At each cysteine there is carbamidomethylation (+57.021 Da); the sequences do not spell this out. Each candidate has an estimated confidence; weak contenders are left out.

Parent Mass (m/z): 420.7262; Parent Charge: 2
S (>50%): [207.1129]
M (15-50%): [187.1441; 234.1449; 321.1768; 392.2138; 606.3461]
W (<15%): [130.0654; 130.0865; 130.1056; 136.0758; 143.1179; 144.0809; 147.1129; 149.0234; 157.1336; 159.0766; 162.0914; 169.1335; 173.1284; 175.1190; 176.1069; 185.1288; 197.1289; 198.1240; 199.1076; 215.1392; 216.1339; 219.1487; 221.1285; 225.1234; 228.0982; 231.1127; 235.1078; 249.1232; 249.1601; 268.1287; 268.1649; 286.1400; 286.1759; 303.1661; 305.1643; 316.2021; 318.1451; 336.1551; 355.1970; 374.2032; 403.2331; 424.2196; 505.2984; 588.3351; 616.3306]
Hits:
  SFTLASSK	near certain
Mods: none | Molecular formula: C37H61N9O13 | Calculated monoisotopic mass: 839.4389 Da | Precursor mass error: -1.2 ppm | Matched intensity: 81% | Backbone bonds with an ion: 6 of 7 | Taxon: Equus caballus | Residues the ladder does not order: S1-F2
Explained peaks: 147.1129 = y1, 234.1449 = y2, 321.1768 = y3, 392.2138 = y4, 505.2984 = y5, 606.3461 = y6, 235.1078 = b2, 336.1551 = b3, 130.0865 = y1-NH3, 216.1339 = y2-H2O, 303.1661 = y3-H2O, 374.2032 = y4-H2O, 588.3351 = y6-H2O, 318.1451 = b3-H2O, 207.1129 = a2, 157.1336 = internal LA-CO, 159.0766 = internal AS, 185.1288 = internal LA, 187.1441 = internal TL-CO, 197.1289 = internal TL-H2O, 215.1392 = internal TL, 221.1285 = internal FT-CO, 231.1127 = internal FT-H2O, 249.1232 = internal FT, 268.1649 = internal TLA-H2O, 286.1759 = internal TLA

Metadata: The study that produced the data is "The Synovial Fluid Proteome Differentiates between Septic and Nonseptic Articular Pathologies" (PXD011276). Taxonomy: Equus caballus. Synovial fluid treated with hyaluronidase, low-abundance proteins enriched with ProteoMiner beads, on-bead trypsin digestion with RapiGest; nano-LC C18 2 h gradient, Q Exactive HF positive DDA top12 HCD; Progenesis QI label-free quantification. Sample conditions: material: synovial fluid; health: osteochondrosis; extract: ProteoMiner low-abundance protein enrichment, on-bead tryptic digest. The protein sample was treated with trypsin for digestion.